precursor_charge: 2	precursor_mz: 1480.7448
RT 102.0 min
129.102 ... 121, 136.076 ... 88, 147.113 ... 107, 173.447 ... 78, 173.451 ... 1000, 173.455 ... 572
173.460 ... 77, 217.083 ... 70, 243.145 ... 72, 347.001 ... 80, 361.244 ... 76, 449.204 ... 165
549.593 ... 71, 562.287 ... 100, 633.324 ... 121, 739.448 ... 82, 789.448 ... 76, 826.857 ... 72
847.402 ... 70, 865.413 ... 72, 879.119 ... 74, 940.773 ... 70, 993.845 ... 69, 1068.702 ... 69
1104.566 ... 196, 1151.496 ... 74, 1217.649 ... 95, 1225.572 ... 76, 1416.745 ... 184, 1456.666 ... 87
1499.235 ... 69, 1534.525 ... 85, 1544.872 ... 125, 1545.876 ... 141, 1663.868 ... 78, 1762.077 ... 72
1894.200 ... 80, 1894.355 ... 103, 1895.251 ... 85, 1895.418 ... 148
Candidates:
- DLGYIAMTYGNVFVAQINSNASAAQTIK, probability 90%
Chemical formula: C131H206N34O42S
Calculated monoisotopic mass: 2959.4750 Da
Cleavages seen: 10 of 27
Source protein: Pyruvate-ferredoxin/flavodoxin oxidoreductase (por, A0AA86AQI5)
Residues: 1032-1059
Organism: Sulfurospirillum multivorans
Neutral mass: 2959.475 Da
Stretches of unproven order: D1-Y4, M7-T8, Y9-V14, A15-Q16, N18-N20, A21-Q25, T26-I27
Peak identities: y11 at 1104.566, y14 at 1416.745, b4 at 449.204, y1-H2O at 129.102, b6 at 633.324, y1 at 147.113, b5 at 562.287, y12 at 1217.649, immonium Y at 136.076, y8 at 789.448, y3 at 361.244, b8 at 865.413, b8-H2O at 847.402

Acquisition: The study covers Sulfurospirillum multivorans and Sulfurospirillum cavolei NBRC 109482. Protein digestion was performed with trypsin. Instrument = Orbitrap Fusion; fragmentation = HCD.